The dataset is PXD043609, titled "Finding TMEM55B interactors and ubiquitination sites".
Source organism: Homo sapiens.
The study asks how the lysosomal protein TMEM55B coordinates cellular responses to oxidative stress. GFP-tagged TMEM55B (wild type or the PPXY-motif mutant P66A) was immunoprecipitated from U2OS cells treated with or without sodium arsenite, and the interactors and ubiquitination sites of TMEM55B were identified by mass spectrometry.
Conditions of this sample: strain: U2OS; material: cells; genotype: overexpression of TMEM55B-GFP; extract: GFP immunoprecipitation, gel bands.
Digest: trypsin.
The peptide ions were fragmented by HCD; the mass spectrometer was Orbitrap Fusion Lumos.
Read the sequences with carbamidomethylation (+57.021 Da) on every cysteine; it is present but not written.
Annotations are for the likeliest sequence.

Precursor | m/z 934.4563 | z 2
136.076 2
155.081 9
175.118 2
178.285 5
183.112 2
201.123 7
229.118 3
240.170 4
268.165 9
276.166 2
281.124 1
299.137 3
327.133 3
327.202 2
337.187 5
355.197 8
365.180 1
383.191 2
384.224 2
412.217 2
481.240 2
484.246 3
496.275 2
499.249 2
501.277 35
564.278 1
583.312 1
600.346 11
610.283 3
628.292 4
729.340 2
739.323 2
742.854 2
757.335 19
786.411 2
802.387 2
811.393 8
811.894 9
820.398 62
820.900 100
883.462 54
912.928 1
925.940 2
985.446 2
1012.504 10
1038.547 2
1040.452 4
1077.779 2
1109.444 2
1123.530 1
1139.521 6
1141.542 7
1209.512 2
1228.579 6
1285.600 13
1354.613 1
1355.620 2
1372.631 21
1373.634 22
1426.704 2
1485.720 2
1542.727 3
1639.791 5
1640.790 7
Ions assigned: 820.900 = y16^2+ iso1 | 820.398 = y16^2+ | 883.462 = y8 | 501.277 = y4 | 1373.634 = y13 iso1 | 1372.631 = y13 | 1285.600 = y12 | 600.346 = y5 | 1012.504 = y9 | 268.165 = int PGL | 811.894 = y16-H2O^2+ iso1 | 155.081 = int PG | 355.197 = a4 | 811.393 = y16-H2O^2+ | 201.123 = a2 | 1141.542 = y10 | 1640.790 = y16 iso1 | 1228.579 = y11 | 1139.521 = b12 | 1639.791 = y16 | 1542.727 = y15 | 229.118 = b2 | 484.246 = y4-NH3 | 499.249 = int PGLSGS | 786.411 = y7 | 985.446 = b10 | 276.166 = y2 | 175.118 = y1 | 496.275 = b5 | 1485.720 = y14 | 925.940 = precursor-NH3^2+ | 383.191 = b4 | 1355.620 = y13-H2O iso1 | 412.217 = int PGLSG | 583.312 = b6 | 365.180 = b4-H2O | 1123.530 = y10-H2O | 1354.613 = y13-H2O
Plausible peptides:
1. EVPGLSGSEEPGEVPQTR	0.99
Calculated monoisotopic mass: 1866.8959 Da; Matched intensity: 85%; Bonds covered: 15 of 17; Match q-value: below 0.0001; From protein: Protein unc-13 homolog D (UNC13D, Q70J99); Location: 1024-1041; Taxon: Homo sapiens; Neutral mass: 1866.898 Da; Stretches of unproven order: E1-V2, P15-Q16